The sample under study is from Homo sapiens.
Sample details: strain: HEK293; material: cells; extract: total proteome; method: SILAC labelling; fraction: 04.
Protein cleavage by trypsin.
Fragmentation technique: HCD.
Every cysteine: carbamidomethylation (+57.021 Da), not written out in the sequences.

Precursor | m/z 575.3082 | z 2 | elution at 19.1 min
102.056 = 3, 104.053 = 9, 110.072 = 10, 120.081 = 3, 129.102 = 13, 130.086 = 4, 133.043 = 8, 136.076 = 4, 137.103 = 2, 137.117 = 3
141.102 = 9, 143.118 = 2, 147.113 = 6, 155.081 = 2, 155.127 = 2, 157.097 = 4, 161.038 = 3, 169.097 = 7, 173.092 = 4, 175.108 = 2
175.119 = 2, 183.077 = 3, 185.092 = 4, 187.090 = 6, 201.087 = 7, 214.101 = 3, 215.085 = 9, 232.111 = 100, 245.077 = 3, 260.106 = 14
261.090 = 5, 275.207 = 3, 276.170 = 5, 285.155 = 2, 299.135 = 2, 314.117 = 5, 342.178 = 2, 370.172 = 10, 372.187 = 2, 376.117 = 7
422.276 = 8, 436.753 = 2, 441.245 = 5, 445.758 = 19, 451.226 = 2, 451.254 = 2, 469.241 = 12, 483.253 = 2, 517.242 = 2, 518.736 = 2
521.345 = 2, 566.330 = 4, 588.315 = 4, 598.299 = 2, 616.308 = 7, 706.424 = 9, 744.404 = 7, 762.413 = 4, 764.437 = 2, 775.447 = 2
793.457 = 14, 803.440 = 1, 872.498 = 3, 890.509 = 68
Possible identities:
1) CVPSGGAVFKK 99%
Molecular formula: C51H84N14O14S | Calculated mass: 1148.6012 Da
Ion assignments: y1 = 147.11, y2 = 275.21, y3 = 422.28, y4 = 521.35, y7 = 706.42, y8 = 793.46, y9 = 890.51, y9(2+) = 445.76, b2 = 260.11, y1-18 = 129.10, y1-17 = 130.09, y8-18 = 775.45, y9-18 = 872.50, y9-18(2+) = 436.75, a1 = 133.04, a2 = 232.11, internal PS-28 = 157.10, internal PS = 185.09, internal FK = 276.17, internal GGAV = 285.16, internal PSGG = 299.14, internal PSGGA = 370.17, internal PSGGAV = 469.24, immonium F = 120.08